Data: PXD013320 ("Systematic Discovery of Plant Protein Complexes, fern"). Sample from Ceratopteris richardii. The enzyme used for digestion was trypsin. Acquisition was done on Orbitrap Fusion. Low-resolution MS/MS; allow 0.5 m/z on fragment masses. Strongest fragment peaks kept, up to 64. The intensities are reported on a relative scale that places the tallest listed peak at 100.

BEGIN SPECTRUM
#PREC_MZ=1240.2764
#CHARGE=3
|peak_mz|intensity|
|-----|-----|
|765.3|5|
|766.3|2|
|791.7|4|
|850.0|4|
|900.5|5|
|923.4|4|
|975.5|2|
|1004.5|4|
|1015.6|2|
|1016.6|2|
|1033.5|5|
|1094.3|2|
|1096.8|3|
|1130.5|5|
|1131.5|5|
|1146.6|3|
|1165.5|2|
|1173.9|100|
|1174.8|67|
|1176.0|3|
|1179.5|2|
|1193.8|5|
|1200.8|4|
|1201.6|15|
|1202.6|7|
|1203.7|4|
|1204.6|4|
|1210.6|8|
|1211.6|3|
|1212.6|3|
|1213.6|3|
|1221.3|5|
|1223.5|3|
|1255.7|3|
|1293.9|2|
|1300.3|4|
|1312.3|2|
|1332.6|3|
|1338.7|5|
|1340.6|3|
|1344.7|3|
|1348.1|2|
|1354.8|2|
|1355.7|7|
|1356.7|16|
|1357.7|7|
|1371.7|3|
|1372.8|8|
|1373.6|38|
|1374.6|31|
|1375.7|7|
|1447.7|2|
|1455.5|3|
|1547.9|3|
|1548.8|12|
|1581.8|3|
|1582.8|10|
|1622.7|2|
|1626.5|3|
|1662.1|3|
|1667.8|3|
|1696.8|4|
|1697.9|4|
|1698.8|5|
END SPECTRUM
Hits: {"INGLAGVGEGNDLYPGGQYFDPLGLADDPETLAELK": "90%"}
PTMs: none; Formula: C166H252N40O57; Theoretical neutral mass: 3717.8050 Da; Precursor mass error: +0.6 ppm; Backbone bonds with an ion: 9 of 35; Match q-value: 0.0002; Protein match: Chlorophyll a-b binding protein, chloroplastic (KP509_12G001900, A0A8T2TKL3); Position in protein: 168-203; Precursor neutral mass: 3717.807 Da
Interpreted peaks: 900.5 is y8, 1015.6 is y9, 1130.5 is y10, 1173.9 is y22 2+, 1201.6 is y11, 1202.6 is y11 isotope, 1210.6 is b13, 1211.6 is b13 isotope, 1356.7 is b14-NH3, 1357.7 is b14-NH3 isotope, 1371.7 is y13, 1373.6 is b14, 1374.6 is b14 isotope, 1581.8 is y15, 1696.8 is y16, 1697.9 is y16 isotope